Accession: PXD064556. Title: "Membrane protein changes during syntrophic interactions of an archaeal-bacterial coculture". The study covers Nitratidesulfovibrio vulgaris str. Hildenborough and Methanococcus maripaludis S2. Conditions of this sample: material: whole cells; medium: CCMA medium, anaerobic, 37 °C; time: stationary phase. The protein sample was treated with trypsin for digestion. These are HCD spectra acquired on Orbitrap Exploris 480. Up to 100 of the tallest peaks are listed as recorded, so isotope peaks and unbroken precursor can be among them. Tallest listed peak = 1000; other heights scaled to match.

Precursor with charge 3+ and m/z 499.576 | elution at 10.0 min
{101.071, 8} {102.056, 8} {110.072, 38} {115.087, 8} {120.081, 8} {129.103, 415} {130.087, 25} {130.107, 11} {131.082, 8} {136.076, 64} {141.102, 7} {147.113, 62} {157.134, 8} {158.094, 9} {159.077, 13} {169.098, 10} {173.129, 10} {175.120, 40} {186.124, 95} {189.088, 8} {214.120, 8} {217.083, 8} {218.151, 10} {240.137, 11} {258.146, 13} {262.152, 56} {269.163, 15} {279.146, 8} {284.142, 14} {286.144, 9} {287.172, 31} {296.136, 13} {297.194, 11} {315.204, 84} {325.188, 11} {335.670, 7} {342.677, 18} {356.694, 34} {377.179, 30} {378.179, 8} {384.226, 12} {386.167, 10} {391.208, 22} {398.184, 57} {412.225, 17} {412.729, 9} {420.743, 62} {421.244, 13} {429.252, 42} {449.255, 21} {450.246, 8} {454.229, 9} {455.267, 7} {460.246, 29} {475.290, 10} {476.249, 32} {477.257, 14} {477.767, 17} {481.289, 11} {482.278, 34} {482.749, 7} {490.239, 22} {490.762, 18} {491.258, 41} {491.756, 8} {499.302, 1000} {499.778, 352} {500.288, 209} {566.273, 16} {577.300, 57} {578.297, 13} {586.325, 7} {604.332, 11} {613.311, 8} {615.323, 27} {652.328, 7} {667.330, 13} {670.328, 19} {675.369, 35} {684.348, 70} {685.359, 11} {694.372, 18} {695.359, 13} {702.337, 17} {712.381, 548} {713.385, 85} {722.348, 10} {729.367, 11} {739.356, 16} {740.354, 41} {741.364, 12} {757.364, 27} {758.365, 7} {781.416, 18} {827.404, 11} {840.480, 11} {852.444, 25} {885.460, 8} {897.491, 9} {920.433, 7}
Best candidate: ERVNNGSYTVDSR
How sure: almost certain
Mods: none
Chemical formula: C60H97N21O24
Monoisotopic mass: 1495.7015 Da
Intensity explained: 13%
Cleavages seen: 9 of 12
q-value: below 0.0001
Species: Nitratidesulfovibrio vulgaris
Neutral mass: 1495.706 Da
Residues whose order the peaks leave open: R2-N5
Peaks accounted for: 102.056 is a1; 136.076 is imm(Y); 158.094 is y1-NH3; 175.120 is y1; 262.152 is y2; 335.670 is b6(2+); 377.179 is y3; 378.179 is y3 M+1; 476.249 is y4; 577.300 is y5; 578.297 is y5 M+1; 613.311 is b5; 652.328 is b6-H2O; 670.328 is b6; 684.348 is y12(2+); 722.348 is y6-H2O; 729.367 is a7; 739.356 is b7-H2O; 740.354 is y6; 741.364 is y6 M+1; 757.364 is b7; 758.365 is b7 M+1; 827.404 is y7; 920.433 is b8
Likely interfering peptide: TGKPWNPAK [z=2] - 147.113 is y1; 159.077 is b2; 218.151 is y2; 287.172 is b3; 315.204 is y3; 384.226 is b4; 429.252 is y4; 712.381 is y6; 840.480 is y7; 852.444 is b8